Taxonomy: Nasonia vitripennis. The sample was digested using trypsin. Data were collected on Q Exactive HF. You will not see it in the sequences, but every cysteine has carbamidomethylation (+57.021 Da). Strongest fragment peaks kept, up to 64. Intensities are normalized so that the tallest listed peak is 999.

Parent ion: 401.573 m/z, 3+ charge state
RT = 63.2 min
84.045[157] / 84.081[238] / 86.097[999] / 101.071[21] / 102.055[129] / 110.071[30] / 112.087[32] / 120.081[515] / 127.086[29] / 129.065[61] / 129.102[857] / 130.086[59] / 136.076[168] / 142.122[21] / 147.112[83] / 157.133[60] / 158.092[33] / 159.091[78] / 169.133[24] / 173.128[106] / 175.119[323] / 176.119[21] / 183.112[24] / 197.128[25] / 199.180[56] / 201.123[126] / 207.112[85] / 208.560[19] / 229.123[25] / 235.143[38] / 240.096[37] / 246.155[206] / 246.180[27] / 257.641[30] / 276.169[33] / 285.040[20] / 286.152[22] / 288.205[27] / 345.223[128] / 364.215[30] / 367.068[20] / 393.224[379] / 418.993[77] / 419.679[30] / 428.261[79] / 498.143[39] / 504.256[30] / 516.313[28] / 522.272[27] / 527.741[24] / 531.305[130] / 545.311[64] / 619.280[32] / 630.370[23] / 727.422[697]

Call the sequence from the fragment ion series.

Precursor: m/z 401.573; charge: 3+; neutral mass: 1201.697 Da.

From a start of water plus a proton (19.018), the y ions read from the C-terminal end:
y1 175.119: +156.101 = R
y2 288.205: +113.086 = L/I
y3 345.223: +57.018 = G
y4 531.305: +186.082 = W
y5 630.370: +99.065 = V
y6 727.422: +97.052 = P
Last y -> MH+ (whole peptide): 475.28 = a gap (residues unknown)

Reading, N- to C-terminus: {475.28}PVWGLR (unresolved stretches are given as masses). Mass does not tell L from I, so L stands for either.

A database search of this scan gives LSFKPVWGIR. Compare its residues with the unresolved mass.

Gap 475.28 -> LSFK (475.279)
Whole peptide: calculated 1201.697 Da, measured 1201.697.

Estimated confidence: 0.99
Interpreted peaks: y1 at 175.119, y2 at 288.205, y3 at 345.223, y4 at 531.305, y5 at 630.370, y6 at 727.422, y6²⁺ at 364.215, y7²⁺ at 428.261, y9²⁺ at 545.311, b2 at 201.123, y1-NH3 at 158.092, y4-NH3²⁺ at 257.641, b2-H2O at 183.112, a2 at 173.128, internal-PV-CO at 169.133, internal-PV at 197.128, internal-FK at 276.169, internal-VW at 286.152, imm(K-NH3) at 84.081, imm(L/I) at 86.097, imm(R-NH3) at 112.087, imm(F) at 120.081, imm(W) at 159.091